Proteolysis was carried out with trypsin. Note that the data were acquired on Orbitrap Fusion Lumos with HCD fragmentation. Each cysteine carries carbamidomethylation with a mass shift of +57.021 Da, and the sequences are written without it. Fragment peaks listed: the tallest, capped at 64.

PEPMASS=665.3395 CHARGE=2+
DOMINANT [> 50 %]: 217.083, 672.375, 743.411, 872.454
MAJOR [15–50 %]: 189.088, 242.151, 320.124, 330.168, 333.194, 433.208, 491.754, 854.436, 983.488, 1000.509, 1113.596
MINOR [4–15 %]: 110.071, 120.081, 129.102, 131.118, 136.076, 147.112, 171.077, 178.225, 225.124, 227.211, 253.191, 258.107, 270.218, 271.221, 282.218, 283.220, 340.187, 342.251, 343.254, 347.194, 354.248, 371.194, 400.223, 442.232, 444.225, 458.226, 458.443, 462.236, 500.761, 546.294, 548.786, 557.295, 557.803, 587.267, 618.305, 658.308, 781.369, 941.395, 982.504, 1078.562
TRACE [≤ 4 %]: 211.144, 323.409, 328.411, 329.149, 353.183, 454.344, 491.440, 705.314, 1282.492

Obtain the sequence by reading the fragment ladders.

The precursor is at m/z 665.3395, its charge is 2+, and its neutral mass is 1328.664 Da.

The y series is read from the C-terminus and starts from water plus a proton (19.018):
y1 147.112: +128.094 = K
y2 333.194: +186.082 = W
y3 462.236: +129.042 = E
y5 672.375: +210.139 = a gap (could be L/I + P, in either order)
y6 743.411: +71.036 = A
y7 872.454: +129.043 = E
y8 1000.509: +128.055 = Q
y9 1113.596: +113.087 = L/I
From the last y ion to the whole peptide (MH+): 216.08 = a gap (could be D + T, or E + S, in either order)

b ions, from the N-terminus, starting at a proton (1.007):
b2 217.083: +216.076 = a gap (could be D + T, or E + S, in either order)
b3 330.168: +113.085 = L/I
b4 458.226: +128.058 = Q
b5 587.267: +129.041 = E
b6 658.308: +71.041 = A

Partial sequence: (216.076 Da)LQEA(210.139 Da)EWK. Leu and Ile weigh the same, so both are written L.

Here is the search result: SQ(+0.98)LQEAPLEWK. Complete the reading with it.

The gap of 216.076 is SQ(+0.98), calculated 216.075.
The gap of 210.139 is PL, calculated 210.137.
Peptide mass: 1328.661 Da (calculated).

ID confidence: firm
Annotated peaks: 872.454 -> y7+; 217.083 -> b2+; 672.375 -> y5+; 743.411 -> y6+; 1000.509 -> y8+; 983.488 -> y8-NH3+; 242.151 -> internal-LQ; 333.194 -> y2+; 1113.596 -> y9+; 189.088 -> a2+; 491.754 -> y8-H2O++; 854.436 -> y7-H2O+; 330.168 -> b3+; 462.236 -> y3+; 371.194 -> internal-Q(+0.98)LQ; 340.187 -> internal-PLE; 444.225 -> y3-H2O+; 587.267 -> b5+; 147.112 -> y1+; 557.295 -> y9++; 548.786 -> y9-NH3++; 458.226 -> b4+; 982.504 -> y8-H2O+; 500.761 -> y8++; 129.102 -> y1-H2O+; 258.107 -> internal-QE; 658.308 -> b6+; 442.232 -> internal-LQEA; 329.149 -> internal-QEA; 211.144 -> internal-PL